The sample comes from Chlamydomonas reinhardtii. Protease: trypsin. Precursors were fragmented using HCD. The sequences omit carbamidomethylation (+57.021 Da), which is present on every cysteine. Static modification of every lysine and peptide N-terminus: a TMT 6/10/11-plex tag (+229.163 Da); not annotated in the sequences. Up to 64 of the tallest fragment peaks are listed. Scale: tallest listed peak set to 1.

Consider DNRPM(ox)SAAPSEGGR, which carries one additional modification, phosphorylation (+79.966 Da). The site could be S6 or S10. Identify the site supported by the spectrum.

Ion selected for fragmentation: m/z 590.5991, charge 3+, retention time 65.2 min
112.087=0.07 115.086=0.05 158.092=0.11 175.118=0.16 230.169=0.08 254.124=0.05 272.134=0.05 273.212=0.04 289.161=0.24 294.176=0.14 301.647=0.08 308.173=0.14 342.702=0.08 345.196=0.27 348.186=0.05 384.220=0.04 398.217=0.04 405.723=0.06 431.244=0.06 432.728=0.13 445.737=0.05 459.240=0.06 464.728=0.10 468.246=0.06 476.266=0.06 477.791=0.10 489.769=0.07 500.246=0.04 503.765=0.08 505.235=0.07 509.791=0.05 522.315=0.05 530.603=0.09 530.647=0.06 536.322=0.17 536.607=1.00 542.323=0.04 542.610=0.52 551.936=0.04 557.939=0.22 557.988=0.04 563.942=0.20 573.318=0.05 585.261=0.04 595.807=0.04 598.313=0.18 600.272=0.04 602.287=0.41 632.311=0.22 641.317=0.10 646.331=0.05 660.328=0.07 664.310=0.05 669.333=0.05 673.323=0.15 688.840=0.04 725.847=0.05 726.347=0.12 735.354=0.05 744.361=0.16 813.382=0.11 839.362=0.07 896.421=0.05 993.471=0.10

Supporting ion data: y6 at 602.287, y7 at 673.323 and y8 at 744.361. Fit: S6, not S10. Assigned site S6: DNRPM(ox)S(ph)AAPSEGGR.

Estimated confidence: 99%
Fragment annotation: 602.287 [y6], 345.196 [b1], 289.161 [y3], 557.939 [prec-H3PO4+++], 598.313 [b3-NH3], 175.118 [y1], 744.361 [y8], 673.323 [y7], 308.173 [b3++], 726.347 [y8-H2O], 158.092 [y1-NH3], 813.382 [y9-H3PO4], 464.728 [b6-H3PO4++], 301.647 [y6++], 230.169 [intact tag], 505.235 [y5], 112.087 [imm. R-NH3], 431.244 [a2], 459.240 [b2], 348.186 [b4-NH3++], 272.134 [y3-NH3], 664.310 [y13-H3PO4++], 500.246 [b7-H3PO4++], 585.261 [y6-NH3]